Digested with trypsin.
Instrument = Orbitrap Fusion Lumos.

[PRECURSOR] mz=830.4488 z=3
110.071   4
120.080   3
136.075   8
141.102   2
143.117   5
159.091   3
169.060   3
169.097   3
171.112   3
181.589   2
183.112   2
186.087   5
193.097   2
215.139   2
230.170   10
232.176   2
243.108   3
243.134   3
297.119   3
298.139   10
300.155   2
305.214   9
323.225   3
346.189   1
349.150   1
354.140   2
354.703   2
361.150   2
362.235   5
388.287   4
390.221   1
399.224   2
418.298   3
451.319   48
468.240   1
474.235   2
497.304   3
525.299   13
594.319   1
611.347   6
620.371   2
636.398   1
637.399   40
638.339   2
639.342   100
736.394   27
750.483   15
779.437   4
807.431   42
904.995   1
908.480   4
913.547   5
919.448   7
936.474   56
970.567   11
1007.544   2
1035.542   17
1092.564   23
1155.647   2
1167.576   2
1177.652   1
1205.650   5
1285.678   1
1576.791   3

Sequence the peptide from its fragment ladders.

The precursor at m/z 830.4488 with charge 3+ has a neutral mass of 2488.325 Da.

Reading the y ions from the C-terminus, with water plus a proton (19.018) as the start:
y1 451.319: +432.301 = K(+304.21)
y2 637.399: +186.080 = W
y3 750.483: +113.084 = L/I
y4 913.547: +163.064 = Y
y5 970.567: +57.020 = G
y7 1155.647: +185.080 = a gap that may be A + N, or G + Q (this step gives no order)
Last y ion to whole peptide (MH+): 1333.68 = residues left unassigned

The b-ion series, read from the N-terminus, with a start of 1.007 (one proton):
b1 362.235: +361.228 = G with the terminal +304.21
b2 525.299: +163.064 = Y
b3 639.342: +114.043 = N
b4 736.394: +97.052 = P
b5 807.431: +71.037 = A
b6 936.474: +129.043 = E
b7 1035.542: +99.068 = V
b8 1092.564: +57.022 = G
b9 1205.650: +113.086 = L/I
b? 1576.791: +371.141 = residues left unassigned

b 1205.650 plus y 1155.647 differs from the neutral mass plus two protons by 129.04 = E

From these steps alone: [TMTpro]-GYNPAEVGLE[185.080]GYLWK[TMTpro]. I and L are not distinguished.

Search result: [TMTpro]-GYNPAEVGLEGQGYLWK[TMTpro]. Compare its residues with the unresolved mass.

Gap 185.080 -> GQ (185.080)
Calculated mass 2488.325 Da; observed 2488.325 Da.

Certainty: secure
Peaks accounted for:
136.08	imm. Y
141.10	int PA-CO
143.12	int GL-CO
159.09	imm. W
169.10	int PA
171.11	int GL
186.09	int GQ
215.14	int LE-CO
243.11	int GQG
243.13	int LE
298.14	int PAE
300.16	int AEV
305.21	tag ion
349.15	int QGY
362.24	b1
399.22	int EVGL
451.32	y1
497.30	a2
525.30	b2
611.35	a3
620.37	y2-NH3
637.40	y2
639.34	b3
736.39	b4
750.48	y3
779.44	a5
807.43	b5
908.48	a6
913.55	y4
919.45	b6-NH3
936.47	b6
970.57	y5
1007.54	a7
1035.54	b7
1092.56	b8
1155.65	y7
1177.65	a9
1205.65	b9
1576.79	b13